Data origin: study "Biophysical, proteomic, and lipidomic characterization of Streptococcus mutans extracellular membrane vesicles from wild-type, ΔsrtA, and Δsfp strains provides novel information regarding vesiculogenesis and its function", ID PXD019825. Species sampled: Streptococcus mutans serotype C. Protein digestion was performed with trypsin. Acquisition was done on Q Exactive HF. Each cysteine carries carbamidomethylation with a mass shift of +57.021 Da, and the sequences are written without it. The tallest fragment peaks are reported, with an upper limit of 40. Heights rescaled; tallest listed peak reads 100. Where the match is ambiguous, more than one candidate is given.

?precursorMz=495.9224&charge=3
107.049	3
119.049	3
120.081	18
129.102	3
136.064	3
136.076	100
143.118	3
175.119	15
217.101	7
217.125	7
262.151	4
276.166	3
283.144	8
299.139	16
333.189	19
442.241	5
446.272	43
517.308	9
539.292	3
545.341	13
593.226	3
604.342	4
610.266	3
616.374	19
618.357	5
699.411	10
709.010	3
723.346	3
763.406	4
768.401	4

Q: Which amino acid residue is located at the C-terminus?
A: R, that is, arginine.

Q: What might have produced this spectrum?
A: YFQNGIM[Oxidation]AVGLTR
Probability: 99%

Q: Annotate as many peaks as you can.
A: y1 at 175.119, y2 at 276.166, y4 at 446.272, y5 at 545.341, y6 at 616.374, y7 at 763.406, b5 at 610.266, b6 at 723.346, y7-CH4SO at 699.411, a2 at 283.144, immonium F at 120.081, immonium Y at 136.076